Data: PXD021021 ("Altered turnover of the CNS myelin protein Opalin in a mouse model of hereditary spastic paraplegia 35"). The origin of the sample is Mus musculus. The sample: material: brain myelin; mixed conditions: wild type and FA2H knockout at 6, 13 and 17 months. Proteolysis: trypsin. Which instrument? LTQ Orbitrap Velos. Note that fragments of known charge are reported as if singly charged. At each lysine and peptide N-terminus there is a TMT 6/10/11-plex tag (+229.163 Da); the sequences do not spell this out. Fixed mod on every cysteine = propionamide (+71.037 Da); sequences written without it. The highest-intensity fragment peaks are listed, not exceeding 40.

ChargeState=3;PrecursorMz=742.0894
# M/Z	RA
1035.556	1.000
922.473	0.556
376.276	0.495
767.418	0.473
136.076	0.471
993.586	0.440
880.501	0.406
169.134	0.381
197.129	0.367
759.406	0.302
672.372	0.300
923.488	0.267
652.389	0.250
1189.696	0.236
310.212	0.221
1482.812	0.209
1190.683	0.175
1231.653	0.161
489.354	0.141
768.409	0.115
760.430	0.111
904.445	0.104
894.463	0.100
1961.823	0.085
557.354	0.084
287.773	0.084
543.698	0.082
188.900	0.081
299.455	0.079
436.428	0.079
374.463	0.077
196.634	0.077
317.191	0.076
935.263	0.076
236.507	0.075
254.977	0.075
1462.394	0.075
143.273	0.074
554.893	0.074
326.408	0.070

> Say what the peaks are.
376.276 -> y1 +K; 489.354 -> y2 +I; 652.389 -> y3 +M[Dioxidation]; 767.418 -> y4 +D; 880.501 -> y5 +L; 993.586 -> y6 +I; 1189.696 -> y8 +PV; 557.354 -> b3 +EVV; 672.372 -> b4 +D; 759.406 -> b5 +S; 922.473 -> b6 +Y; 1035.556 -> b7 +L; 169.134 -> internal PV-CO; 197.129 -> internal PV; 310.212 -> internal LPV; 136.076 -> imm(Y)

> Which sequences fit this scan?
EVVDSYLPVILDM[Dioxidation]IK
Match confidence: 0.90

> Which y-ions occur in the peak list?
y1, y2, y3, y4, y5, y6 and y8.

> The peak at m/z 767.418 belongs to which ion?
m/z 767.418 represents y4, namely the last 4 residues (DMIK), charge 1+.

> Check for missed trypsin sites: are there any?
It has none.